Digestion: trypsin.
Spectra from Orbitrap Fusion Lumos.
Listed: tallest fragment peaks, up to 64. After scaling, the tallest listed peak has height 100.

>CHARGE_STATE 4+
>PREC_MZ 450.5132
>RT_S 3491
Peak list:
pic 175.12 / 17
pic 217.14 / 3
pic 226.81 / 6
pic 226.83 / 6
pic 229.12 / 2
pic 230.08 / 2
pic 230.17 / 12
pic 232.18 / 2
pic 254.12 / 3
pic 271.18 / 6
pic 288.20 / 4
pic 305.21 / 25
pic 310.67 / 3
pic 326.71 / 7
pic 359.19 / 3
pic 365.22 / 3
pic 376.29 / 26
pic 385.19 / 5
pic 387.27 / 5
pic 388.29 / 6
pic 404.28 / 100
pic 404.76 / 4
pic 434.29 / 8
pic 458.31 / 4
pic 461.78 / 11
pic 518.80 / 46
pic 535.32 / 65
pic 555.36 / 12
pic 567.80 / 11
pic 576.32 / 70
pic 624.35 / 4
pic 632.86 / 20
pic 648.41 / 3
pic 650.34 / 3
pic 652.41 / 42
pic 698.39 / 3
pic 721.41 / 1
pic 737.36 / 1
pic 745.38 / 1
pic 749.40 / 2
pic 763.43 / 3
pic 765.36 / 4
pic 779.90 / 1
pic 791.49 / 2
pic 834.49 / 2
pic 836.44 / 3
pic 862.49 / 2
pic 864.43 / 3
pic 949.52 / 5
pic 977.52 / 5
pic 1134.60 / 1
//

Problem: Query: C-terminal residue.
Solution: The residue is arginine (R).

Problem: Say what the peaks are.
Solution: 175.12 y1, 229.12 int. ID, 230.08 int. DN, 271.18 y2-17, 288.20 y2, 305.21 whole tag, 326.71 y6^2, 365.22 int. PPAV, 376.29 a1, 385.19 int. NNR, 387.27 y3, 404.28 b1, 404.76 y7^2, 458.31 y4, 461.78 y8^2, 518.80 y9^2, 535.32 b2, 555.36 y5, 567.80 y10-17^2, 576.32 y10^2, 624.35 y11-17^2, 632.86 y11^2, 648.41 b3, 652.41 y6, 763.43 b4, 791.49 y7-17, 1134.60 y10-17

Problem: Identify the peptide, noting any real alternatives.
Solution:
#1 (tmtpro)-VMIDNNRPPAVLR | very high

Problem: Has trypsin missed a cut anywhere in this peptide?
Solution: Zero missed sites.